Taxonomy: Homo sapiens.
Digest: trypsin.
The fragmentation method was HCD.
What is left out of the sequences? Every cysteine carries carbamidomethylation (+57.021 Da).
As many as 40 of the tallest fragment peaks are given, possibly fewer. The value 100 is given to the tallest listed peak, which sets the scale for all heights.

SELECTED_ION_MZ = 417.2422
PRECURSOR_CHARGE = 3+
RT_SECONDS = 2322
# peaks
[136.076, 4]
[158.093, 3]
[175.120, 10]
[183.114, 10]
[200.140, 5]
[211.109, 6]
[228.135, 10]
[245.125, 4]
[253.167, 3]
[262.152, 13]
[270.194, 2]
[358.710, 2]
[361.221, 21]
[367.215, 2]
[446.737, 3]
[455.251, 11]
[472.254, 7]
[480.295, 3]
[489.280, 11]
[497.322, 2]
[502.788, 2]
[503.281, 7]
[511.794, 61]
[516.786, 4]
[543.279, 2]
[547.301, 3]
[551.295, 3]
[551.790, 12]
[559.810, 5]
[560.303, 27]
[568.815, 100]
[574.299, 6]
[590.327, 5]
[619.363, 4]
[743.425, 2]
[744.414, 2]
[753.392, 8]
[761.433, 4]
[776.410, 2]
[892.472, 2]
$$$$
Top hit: LNLRYTQVSR
Assignment confidence: 0.99
Chemical formula: C54H92N18O16 | Error: +8.7 ppm | Source protein: Glycerophosphodiester phosphodiesterase domain-containing protein 5 (GDPD5, Q8WTR4) | Order not fixed by the main ion series: none
What each peak is: {"136.076": "imm Y", "158.093": "y1-NH3+", "175.120": "y1+", "200.140": "a2+", "211.109": "b2-NH3+", "228.135": "b2+", "245.125": "y2-NH3+", "262.152": "y2+", "270.194": "LR internal", "361.221": "y3+", "446.737": "y7-NH3++", "455.251": "y7++", "472.254": "y4-NH3+", "480.295": "b4-NH3+", "489.280": "y4+", "497.322": "b4+", "502.788": "y8-H2O++", "503.281": "y8-NH3++", "511.794": "y8++", "547.301": "NLRY internal", "559.810": "y9-H2O++", "560.303": "y9-NH3++", "568.815": "y9++", "590.327": "y5+", "743.425": "b6-H2O+", "744.414": "b6-NH3+", "753.392": "y6+", "761.433": "b6+", "892.472": "y7-NH3+"}